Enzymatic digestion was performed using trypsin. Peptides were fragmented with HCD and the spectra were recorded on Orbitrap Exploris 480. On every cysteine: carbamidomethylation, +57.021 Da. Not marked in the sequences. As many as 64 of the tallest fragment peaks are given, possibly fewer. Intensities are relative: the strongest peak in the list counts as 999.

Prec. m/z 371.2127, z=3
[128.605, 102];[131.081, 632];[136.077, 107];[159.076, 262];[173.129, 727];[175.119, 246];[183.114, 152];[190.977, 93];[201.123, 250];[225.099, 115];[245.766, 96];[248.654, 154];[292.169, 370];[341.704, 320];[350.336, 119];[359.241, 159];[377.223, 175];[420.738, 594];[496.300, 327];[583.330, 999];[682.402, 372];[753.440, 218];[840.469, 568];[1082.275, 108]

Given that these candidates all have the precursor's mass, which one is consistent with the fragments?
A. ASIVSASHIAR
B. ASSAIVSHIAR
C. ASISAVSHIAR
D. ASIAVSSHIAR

C: ASISAVSHIAR. Matched b and y fragment ions: 9 for A, 9 for B, 13 for C and 9 for D.

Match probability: 99%
Interpreted peaks: a2 at 131.08, b2 at 159.08, internal-SI-CO at 173.13, y1 at 175.12, internal-SI-H2O at 183.11, internal-SI at 201.12, internal-SH at 225.10, y4^2+ at 248.65, y5^2+ at 292.17, y6^2+ at 341.70, y3 at 359.24, y7^2+ at 377.22, y8^2+ at 420.74, y4 at 496.30, y5 at 583.33, y6 at 682.40, y7 at 753.44, y8 at 840.47